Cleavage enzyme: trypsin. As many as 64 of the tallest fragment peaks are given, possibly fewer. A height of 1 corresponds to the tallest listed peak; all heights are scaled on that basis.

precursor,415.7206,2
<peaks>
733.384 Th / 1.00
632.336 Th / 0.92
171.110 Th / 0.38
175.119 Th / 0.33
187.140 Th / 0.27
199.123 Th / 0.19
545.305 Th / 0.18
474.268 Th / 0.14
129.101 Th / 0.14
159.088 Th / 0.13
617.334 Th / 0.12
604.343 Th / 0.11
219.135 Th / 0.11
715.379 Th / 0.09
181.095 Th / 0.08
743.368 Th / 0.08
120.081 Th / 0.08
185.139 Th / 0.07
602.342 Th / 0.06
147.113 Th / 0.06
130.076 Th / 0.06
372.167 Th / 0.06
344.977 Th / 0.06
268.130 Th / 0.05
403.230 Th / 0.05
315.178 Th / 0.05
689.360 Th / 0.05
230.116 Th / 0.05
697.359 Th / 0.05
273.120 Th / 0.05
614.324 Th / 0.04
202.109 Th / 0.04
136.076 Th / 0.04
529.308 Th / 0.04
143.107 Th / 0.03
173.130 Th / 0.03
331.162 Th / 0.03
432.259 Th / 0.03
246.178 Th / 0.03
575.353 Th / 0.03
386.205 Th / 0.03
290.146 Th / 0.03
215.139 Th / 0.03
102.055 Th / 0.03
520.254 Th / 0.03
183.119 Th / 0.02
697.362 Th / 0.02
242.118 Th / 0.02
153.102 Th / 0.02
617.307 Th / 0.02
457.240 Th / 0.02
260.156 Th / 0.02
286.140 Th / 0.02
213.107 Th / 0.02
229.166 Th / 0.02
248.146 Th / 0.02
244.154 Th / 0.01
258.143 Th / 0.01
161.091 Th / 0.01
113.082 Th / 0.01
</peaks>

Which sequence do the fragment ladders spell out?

Precursor m/z 415.7206, charge 2+, neutral mass 829.427 Da.

y ladder (C-terminus first), start = water + proton (19.018):
y1 175.119: +156.101 = R
y2 290.146: +115.027 = D
y3 403.230: +113.084 = L/I
y4 474.268: +71.038 = A
y5 545.305: +71.037 = A
y6 632.336: +87.031 = S
y7 733.384: +101.048 = T
From the end of the y ladder to the whole peptide (MH+): 97.05 = P

PTSAAIDR, calculated mass 829.429 Da, is the peptide that was matched. Telling L from I takes more than these masses.

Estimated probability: 0.99
What each peak is: {"171.110": "a_2", "175.119": "y_1", "181.095": "b_2-H2O", "258.143": "a_3", "268.130": "b_3-H2O", "273.120": "y_2-NH3", "286.140": "b_3", "290.146": "y_2", "331.162": "internal TSAA", "386.205": "y_3-NH3", "403.230": "y_3", "457.240": "y_4-NH3", "474.268": "y_4", "545.305": "y_5", "614.324": "y_6-H2O", "632.336": "y_6", "715.379": "y_7-H2O", "733.384": "y_7"}